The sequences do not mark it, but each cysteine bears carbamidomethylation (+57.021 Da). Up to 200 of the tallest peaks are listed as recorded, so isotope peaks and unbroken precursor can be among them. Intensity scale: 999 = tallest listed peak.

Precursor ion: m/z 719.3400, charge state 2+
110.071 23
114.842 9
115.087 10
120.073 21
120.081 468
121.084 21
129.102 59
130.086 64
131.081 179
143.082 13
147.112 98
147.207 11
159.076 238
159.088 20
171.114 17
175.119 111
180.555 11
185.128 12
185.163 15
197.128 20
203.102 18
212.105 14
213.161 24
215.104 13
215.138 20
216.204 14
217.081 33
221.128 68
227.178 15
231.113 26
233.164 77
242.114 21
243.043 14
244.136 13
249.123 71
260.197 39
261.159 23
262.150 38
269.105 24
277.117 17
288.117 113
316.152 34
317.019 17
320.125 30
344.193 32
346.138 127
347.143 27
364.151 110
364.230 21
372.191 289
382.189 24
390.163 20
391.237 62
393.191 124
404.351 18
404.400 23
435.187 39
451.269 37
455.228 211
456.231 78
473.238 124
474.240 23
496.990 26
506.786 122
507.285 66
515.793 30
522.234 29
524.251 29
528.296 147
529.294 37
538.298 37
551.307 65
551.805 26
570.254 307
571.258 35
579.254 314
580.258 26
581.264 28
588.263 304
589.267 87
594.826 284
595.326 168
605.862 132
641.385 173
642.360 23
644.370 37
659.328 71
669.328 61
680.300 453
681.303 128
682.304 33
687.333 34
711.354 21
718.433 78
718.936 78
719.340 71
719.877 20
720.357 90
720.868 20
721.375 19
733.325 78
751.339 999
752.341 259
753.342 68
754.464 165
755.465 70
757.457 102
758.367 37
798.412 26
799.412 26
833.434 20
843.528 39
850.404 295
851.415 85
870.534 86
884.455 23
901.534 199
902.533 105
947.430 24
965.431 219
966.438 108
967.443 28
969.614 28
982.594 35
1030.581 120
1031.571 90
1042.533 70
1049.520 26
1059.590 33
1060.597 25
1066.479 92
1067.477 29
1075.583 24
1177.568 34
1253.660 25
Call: [Gln->pyro-Glu]-QLFTDVATGEMSR
Confidence: 90%
Chemical formula: C61H96N16O22S
Monoisotopic mass: 1436.6606 Da
Precursor error: +3.4 ppm
Intensity explained: 62%
Bond coverage: 10 of 12
From protein: Tetratricopeptide repeat protein 27 (TTC27, Q6P3X3)
Protein's organism: Homo sapiens
Neutral mass: 1436.665 Da
Assignments:
F immonium	120.081
F immonium M+1	121.084
int(TG-CO)	131.081
int(TG)	159.076
int(VA)	171.114
y1	175.119
a2	197.128
int(DV)	215.104
int(TD)	217.081
int(FT-CO)	221.128
int(FT-H2O)	231.113
int(LF-CO)	233.164
int(FT)	249.123
int(LF)	261.159
y2	262.150
int(TGE)	288.117
int(TDV)	316.152
a3	344.193
int(FTD-H2O)	346.138
int(FTD-H2O) M+1	347.143
int(FTD)	364.151
b3	372.191
y3	393.191
b4-H2O	455.228
b4-H2O M+1	456.231
b4	473.238
b4 M+1	474.240
y4	522.234
b5-H2O	570.254
b5-H2O M+1	571.258
y5	579.254
y5 M+1	580.258
b5	588.263
b5 M+1	589.267
b6-H2O	669.328
y6	680.300
y6 M+1	681.303
y6 M+2	682.304
b6	687.333
precursor++	719.340
y7-H2O	733.325
y7	751.339
y7 M+1	752.341
y7 M+2	753.342
b7	758.367
y8	850.404
y9-H2O	947.430
y9	965.431
y9 M+1	966.438
y9 M+2	967.443
y10	1066.479
y10 M+1	1067.477

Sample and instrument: Sample: Homo sapiens. The proteins underwent trypsin digestion. Precursors were fragmented using HCD.